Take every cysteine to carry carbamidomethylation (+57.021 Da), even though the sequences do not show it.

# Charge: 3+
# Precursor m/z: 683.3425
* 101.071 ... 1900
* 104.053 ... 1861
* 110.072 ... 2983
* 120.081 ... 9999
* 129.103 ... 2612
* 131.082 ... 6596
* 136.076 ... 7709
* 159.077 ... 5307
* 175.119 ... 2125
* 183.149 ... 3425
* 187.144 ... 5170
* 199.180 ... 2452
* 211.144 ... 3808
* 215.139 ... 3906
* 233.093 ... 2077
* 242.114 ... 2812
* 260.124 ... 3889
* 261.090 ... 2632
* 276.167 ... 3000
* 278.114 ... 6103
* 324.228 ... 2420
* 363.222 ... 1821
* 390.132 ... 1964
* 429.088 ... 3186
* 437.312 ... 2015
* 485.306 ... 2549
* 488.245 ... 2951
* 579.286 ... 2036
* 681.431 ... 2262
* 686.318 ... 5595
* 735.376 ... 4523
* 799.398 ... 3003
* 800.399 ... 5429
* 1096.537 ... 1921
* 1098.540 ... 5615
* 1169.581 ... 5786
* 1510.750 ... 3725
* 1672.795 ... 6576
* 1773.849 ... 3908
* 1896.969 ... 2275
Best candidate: YNFLTEALDFVGVHQER(+10)
Match confidence: probable, 85%
Close rivals: anything else [unlikely, 15%]
Mods: a heavy SILAC label on R17; Monoisotopic mass: 2047.0039 Da; Precursor mass error: +0.9 ppm; Matched intensity: 29%; Bonds covered: 5 of 16; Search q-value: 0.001
Fragment assignments: 579.286: y4; 735.376: y6; 1096.537: y9; 1510.750: y13; 278.114: b2; 261.090: b2-NH3; 101.071: Q immonium; 110.072: H immonium; 120.081: F immonium; 136.076: Y immonium

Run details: The sample was prepared from Gallus gallus. Recorded for this sample: material: mitotic chromosome scaffold; silac mix: SMC2 on versus SMC2 off. The proteins underwent trypsin digestion. Instrument used: LTQ Orbitrap Velos.